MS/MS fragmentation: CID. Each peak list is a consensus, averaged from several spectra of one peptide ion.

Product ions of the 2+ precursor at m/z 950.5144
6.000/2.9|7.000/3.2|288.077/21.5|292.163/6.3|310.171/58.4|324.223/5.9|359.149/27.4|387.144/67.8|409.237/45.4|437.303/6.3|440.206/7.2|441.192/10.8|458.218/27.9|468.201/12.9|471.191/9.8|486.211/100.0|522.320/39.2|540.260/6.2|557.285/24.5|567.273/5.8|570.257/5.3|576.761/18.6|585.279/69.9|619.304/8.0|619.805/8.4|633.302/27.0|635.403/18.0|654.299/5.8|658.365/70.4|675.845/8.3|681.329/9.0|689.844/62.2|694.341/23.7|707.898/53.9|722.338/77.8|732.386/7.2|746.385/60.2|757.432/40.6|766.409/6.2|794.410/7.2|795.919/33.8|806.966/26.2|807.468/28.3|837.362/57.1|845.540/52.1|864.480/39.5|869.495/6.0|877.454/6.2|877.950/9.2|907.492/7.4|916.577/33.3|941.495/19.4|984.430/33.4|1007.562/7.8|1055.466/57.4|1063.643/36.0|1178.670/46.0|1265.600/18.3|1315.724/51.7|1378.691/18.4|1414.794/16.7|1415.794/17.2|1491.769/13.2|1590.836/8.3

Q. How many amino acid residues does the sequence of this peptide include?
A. Number of residues: 17.

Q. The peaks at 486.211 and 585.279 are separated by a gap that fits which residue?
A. The gap comes to 99.068. The residue that fits is valine (V), residue mass 99.068.

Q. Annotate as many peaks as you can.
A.
288.077  b3
292.163  y2-H2O
310.171  y2
324.223  internal PLL
359.149  a4
387.144  b4
409.237  y3
437.303  internal PLLL
458.218  a5
468.201  b5-H2O
471.191  internal HDFA
486.211  b5
522.320  y4
557.285  a6
567.273  b6-H2O
576.761  b11 2+
585.279  b6
633.302  b12 2+
635.403  y5
658.365  y11 2+
689.844  b13 2+
694.341  a7
707.898  y12 2+
722.338  b7
746.385  b14 2+
757.432  y13 2+
795.919  b15 2+
806.966  y14 2+
807.468  y14 2+ M+1
837.362  b8
845.540  y7
864.480  y15 2+
877.454  b16 2+
877.950  b16 2+ M+1
916.577  y8
941.495  prec-H2O 2+
984.430  b9
1055.466  b10
1063.643  y9
1178.670  y10
1265.600  b12
1315.724  y11
1378.691  b13
1414.794  y12
1415.794  y12 M+1
1491.769  b14
1590.836  b15

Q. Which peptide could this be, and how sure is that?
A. GDDVVVHDFAPLLLVYK [99%]